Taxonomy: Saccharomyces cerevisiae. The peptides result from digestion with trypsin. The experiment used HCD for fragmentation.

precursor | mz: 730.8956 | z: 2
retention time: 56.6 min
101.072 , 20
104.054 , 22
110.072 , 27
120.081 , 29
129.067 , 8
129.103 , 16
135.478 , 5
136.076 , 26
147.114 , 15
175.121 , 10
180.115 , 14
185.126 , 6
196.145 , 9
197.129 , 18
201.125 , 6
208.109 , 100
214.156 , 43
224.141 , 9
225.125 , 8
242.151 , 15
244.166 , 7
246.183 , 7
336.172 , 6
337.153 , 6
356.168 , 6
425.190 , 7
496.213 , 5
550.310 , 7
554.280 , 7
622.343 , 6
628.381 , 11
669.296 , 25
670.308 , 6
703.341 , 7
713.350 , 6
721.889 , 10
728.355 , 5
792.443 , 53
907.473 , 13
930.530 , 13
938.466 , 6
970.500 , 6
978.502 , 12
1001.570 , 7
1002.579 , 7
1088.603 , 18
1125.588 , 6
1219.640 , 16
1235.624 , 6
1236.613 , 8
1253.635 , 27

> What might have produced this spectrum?
#1 QIMSASQLENIVK (99%)

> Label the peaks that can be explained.
101.072: a1; 104.054: imm M; 129.103: y1-H2O; 147.114: y1; 214.156: a2; 224.141: b2-H2O; 225.125: b2-NH3; 242.151: b2; 246.183: y2; 356.168: b3-NH3; 721.889: precursor-H2O 2+; 930.530: y8; 1001.570: y9; 1002.579: y9 13C; 1088.603: y10; 1219.640: y11

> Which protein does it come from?
Putative lipoate-protein ligase A (AIM22, P47051), residues 100 to 112.

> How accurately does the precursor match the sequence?
m/z calculated: 730.8925. Resulting error: +4.2 ppm.

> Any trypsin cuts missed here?
None present.

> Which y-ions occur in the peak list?
y1, y2, y8, y9, y10 and y11.